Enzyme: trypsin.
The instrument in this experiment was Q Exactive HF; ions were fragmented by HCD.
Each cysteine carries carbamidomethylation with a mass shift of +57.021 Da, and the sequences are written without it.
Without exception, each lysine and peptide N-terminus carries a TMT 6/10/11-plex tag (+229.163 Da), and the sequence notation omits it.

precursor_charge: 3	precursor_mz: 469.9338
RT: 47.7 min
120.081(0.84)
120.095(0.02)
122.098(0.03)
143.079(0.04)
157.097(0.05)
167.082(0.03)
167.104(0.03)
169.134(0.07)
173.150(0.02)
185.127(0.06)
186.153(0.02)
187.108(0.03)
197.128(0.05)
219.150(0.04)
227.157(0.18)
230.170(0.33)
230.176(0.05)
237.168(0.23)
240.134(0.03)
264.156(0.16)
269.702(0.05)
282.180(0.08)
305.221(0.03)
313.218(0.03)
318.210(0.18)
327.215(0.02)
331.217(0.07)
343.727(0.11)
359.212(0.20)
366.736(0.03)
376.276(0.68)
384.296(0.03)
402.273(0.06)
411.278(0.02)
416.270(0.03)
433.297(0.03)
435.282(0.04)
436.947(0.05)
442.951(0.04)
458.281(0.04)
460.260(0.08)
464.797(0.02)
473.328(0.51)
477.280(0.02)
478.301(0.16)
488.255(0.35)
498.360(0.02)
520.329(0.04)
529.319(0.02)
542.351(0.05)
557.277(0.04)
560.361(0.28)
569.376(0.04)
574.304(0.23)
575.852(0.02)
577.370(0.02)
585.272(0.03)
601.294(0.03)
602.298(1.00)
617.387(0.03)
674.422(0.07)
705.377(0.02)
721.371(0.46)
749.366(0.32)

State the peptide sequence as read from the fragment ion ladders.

The precursor appears at m/z 469.9338 with charge 3+; its neutral mass is 1406.780 Da.

Beginning at water plus a proton (19.018), read the y ions from the C-terminus:
y1 376.276: +357.258 = K(+229.16)
y2 473.328: +97.052 = P
y3 560.361: +87.033 = S
Step from the last y ion to MH+: 847.43 = a gap (residues unknown)

For the b series, read from the N-terminus and start from a proton (1.007):
b1 359.212: +358.205 = E with the terminal +229.16
b2 488.255: +129.043 = E
b3 602.298: +114.043 = N
b4 749.366: +147.068 = F

Joining the ladders at b 749.366 and y 560.361: 99.07 = V

This spectrum was matched to EENFVSPK, which has a computed mass of 1406.781 Da.

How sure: 0.99
Fragment ions: {"120.081": "imm(F)", "187.108": "internal VS", "230.170": "intact tag", "237.168": "y2++", "331.217": "a1", "359.212": "b1", "376.276": "y1", "460.260": "a2", "473.328": "y2", "488.255": "b2", "542.351": "y3-H2O", "560.361": "y3", "574.304": "a3", "585.272": "b3-NH3", "602.298": "b3", "721.371": "a4", "749.366": "b4"}